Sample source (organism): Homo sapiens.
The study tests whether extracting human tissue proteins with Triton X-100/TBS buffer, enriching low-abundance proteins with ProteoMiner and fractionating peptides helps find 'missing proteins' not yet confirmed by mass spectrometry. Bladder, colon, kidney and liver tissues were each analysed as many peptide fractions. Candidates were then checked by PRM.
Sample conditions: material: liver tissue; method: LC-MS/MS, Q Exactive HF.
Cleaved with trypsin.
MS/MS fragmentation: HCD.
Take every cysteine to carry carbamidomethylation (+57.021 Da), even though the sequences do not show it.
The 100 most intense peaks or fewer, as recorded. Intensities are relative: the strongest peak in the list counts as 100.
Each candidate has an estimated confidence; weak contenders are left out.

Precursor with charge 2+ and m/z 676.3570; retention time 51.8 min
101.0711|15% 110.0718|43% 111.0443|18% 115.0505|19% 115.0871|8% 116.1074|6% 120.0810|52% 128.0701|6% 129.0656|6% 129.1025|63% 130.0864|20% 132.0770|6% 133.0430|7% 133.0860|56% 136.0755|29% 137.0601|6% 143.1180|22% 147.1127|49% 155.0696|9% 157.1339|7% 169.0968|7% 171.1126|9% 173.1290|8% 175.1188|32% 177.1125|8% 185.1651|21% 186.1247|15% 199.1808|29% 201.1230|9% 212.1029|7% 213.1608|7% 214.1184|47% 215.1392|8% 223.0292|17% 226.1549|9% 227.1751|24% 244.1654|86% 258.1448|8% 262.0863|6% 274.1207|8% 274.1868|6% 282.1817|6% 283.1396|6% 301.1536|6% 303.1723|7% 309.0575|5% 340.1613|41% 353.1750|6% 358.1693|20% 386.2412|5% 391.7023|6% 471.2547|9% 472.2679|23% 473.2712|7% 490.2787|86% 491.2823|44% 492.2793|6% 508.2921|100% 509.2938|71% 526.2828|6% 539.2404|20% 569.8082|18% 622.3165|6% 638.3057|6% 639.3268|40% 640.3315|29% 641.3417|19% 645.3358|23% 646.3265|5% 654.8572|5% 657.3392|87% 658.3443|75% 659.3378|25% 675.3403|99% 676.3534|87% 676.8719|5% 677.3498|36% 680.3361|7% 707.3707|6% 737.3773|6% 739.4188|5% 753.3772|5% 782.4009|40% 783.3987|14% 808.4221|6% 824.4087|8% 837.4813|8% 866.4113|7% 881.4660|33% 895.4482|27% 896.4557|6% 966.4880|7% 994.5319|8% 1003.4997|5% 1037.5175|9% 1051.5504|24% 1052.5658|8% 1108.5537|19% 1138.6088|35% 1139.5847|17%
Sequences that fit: {"(+43.01)-AVSGIVHMQAAPK": 0.90}
Modified residues: carbamylation on the N-terminus | Calculated monoisotopic mass: 1350.7078 Da | Precursor mass error: -6.2 ppm | Bond coverage: 11 of 12 | Source protein: 11-beta-hydroxysteroid dehydrogenase 1 (HSD11B1, P28845) | Residues: 226-238 | Species: Homo sapiens | Observed mass: 1350.699 Da | Order not shown by the fragments: M8-Q9
Assignments: immonium Q 101.0711, immonium H 110.0718, b1 115.0505, y1-H2O 129.1025, y1-NH3 130.0864, y1 147.1127, a2 186.1247, b2 214.1184, y2-H2O 226.1549, y2 244.1654, int. SGI 258.1448, b3-H2O 283.1396, b3 301.1536, b4-H2O 340.1613, b4 358.1693, y4 386.2412, y7++ 391.7023, b5 471.2547, y10++ 526.2828, y11++ 569.8082, y6 645.3358, b7 707.3707, y7 782.4009, y7 isotope 783.3987, y8 881.4660, b9 966.4880, y9 994.5319, b10 1037.5175, y10 1051.5504, b11 1108.5537, y11 1138.6088